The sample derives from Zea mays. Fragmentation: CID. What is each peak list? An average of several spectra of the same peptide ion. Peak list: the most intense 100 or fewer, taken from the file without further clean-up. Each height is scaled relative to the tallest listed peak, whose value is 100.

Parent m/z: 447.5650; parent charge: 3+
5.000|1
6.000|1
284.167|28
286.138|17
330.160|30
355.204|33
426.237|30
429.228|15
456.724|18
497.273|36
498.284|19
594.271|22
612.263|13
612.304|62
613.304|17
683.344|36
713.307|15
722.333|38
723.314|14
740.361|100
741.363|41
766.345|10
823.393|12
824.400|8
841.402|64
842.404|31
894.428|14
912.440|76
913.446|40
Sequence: TIDVATGADAAAHK 99%
Modifications: none
Molecular formula: C56H93N17O21
Bonds covered: 10 of 13
Residues whose order the peaks leave open: T1-D3, H13-K14
Assigned peaks:
mz,ion
284.167,y2
355.204,y3
426.237,y4
497.273,y5
612.304,y6
683.344,y7
740.361,y8
841.402,y9
912.440,y10
456.724,y10++
330.160,b3
429.228,b4
823.393,y9-H2O
894.428,y10-H2O
286.138,int DVA
498.284,y5 isotope
613.304,y6 isotope
741.363,y8 isotope
824.400,y9-H2O isotope
842.404,y9 isotope
913.446,y10 isotope